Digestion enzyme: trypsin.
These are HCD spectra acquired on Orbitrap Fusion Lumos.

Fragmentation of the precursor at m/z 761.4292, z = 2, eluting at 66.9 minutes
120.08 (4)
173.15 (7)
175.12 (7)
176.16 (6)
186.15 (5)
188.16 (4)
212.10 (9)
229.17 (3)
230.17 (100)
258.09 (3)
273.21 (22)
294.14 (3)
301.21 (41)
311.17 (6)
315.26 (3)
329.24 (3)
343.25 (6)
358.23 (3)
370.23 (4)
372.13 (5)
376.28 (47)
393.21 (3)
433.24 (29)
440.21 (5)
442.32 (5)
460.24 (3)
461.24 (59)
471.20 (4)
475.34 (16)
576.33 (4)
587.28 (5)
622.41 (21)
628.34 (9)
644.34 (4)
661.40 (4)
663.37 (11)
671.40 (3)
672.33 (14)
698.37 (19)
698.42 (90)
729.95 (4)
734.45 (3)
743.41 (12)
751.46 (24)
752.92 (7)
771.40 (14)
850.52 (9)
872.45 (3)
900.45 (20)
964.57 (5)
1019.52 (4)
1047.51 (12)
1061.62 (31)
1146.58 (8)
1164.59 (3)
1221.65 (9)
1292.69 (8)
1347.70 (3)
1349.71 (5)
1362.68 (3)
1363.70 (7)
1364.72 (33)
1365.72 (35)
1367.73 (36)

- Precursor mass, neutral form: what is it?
  The neutral mass is 1520.844 Da, from (m/z − 1.00728) × 2.

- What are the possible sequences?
    [+229.1629]-AC[+57.0215]PNVEFVK[+229.1629], high, 99%

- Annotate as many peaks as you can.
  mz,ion
120.08,imm(F)
212.10,internal PN
230.17,intact tag
258.09,internal C[+57.0215]P
273.21,a1
301.21,b1
311.17,internal PNV
372.13,internal C[+57.0215]PN
376.28,y1
433.24,a2
440.21,internal PNVE
461.24,b2
471.20,internal C[+57.0215]PNV
475.34,y2
587.28,internal PNVEF
622.41,y3
644.34,a4
672.33,b4
743.41,a5
751.46,y4
752.92,precursor-NH3++
771.40,b5
850.52,y5
872.45,a6
900.45,b6
964.57,y6
1019.52,a7
1047.51,b7
1061.62,y7
1146.58,b8
1221.65,y8

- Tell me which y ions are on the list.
  y1, y2, y3, y4, y5, y6, y7 and y8.

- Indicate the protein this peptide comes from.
  Elongation factor Ts (tsf, Q31K58), residues 104 to 112.

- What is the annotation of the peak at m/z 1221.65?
  m/z 1221.65 is labelled y8, which refers to the last 8 residues (CPNVEFVK), charge 1+.